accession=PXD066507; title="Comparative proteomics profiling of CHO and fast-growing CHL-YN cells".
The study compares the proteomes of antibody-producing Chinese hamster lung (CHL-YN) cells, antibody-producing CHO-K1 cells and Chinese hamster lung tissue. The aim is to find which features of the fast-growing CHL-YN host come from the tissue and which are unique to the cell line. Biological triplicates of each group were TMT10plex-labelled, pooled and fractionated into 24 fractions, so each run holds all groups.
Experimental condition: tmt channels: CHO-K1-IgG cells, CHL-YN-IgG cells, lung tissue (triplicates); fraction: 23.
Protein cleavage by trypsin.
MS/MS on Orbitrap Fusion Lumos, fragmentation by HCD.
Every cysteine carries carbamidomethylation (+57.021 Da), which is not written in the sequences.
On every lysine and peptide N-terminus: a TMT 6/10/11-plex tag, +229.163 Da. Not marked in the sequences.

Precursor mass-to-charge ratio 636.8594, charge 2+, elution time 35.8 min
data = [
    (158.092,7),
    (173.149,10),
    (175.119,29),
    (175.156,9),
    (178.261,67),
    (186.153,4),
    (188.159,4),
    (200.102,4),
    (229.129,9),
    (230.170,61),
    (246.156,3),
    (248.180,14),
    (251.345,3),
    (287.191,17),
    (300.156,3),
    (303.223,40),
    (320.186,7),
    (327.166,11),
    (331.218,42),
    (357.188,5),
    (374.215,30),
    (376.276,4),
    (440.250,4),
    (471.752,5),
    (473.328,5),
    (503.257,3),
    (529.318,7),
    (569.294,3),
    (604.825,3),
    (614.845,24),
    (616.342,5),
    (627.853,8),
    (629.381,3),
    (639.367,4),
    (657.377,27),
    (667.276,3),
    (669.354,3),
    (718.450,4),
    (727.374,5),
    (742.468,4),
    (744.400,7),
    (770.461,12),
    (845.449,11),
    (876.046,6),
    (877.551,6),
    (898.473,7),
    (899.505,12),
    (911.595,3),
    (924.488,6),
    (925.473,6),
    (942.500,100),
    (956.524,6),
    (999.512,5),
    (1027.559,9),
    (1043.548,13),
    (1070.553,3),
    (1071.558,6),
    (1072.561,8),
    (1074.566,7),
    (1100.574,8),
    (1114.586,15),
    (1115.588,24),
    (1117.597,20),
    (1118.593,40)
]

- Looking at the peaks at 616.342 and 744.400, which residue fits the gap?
  Here the gap is 128.058, a match for glutamine (Q) with its residue mass of 128.059.

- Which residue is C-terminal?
  Arginine (R).

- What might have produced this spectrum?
  TPTQLEGAAR
P(correct): 99%

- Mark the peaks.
  158.092  y1-17
175.119  y1
200.102  internal GAA
229.129  y2-17
230.170  tag ion
246.156  y2
300.156  internal LEG
303.223  a1
327.166  internal PTQ
331.218  b1
357.188  y4-17
374.215  y4
440.250  internal PTQL
471.752  y9^2
503.257  y5
529.318  b3
569.294  internal PTQLE
616.342  y6
627.853  prec-18^2
629.381  a4
639.367  b4-18
657.377  b4
727.374  y7-17
742.468  a5
744.400  y7
770.461  b5
845.449  y8
899.505  b6
924.488  y9-18
925.473  y9-17
942.500  y9
956.524  b7
1027.559  b8

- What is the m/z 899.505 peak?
  The annotation at m/z 899.505 is b6, which stands for the first 6 residues (TPTQLE), charge 1+.

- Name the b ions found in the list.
  b1, b3, b4, b5, b6, b7 and b8.

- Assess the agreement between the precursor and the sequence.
  Calc. m/z 636.8591, error +0.5 ppm.